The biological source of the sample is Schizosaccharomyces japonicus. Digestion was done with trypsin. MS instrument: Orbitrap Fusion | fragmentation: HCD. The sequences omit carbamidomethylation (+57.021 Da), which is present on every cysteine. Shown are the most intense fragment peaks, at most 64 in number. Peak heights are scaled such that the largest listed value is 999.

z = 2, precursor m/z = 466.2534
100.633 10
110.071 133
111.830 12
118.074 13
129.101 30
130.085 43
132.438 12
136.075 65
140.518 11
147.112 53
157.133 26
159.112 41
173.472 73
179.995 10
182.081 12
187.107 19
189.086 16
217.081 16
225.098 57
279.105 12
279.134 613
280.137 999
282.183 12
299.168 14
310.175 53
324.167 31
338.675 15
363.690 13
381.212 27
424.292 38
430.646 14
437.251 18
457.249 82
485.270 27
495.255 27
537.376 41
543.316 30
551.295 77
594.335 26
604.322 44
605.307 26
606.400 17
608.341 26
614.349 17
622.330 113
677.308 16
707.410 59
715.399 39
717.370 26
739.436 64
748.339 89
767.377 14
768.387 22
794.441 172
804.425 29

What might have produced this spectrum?
HSVINAYK, almost certain, 99%

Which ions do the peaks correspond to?
147.112 y1, 310.175 y2, 381.212 y3, 495.255 y4, 608.341 y5, 707.410 y6, 794.441 y7, 225.098 b2, 324.167 b3, 437.251 b4, 551.295 b5, 622.330 b6, 129.101 y1-18, 130.085 y1-17, 604.322 b6-18, 605.307 b6-17, 767.377 b7-18, 594.335 a6, 457.249 precursor-18^2, 110.071 immonium H, 136.075 immonium Y

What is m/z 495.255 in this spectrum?
The peak at m/z 495.255 is y4: the last 4 residues (NAYK), charge 1+.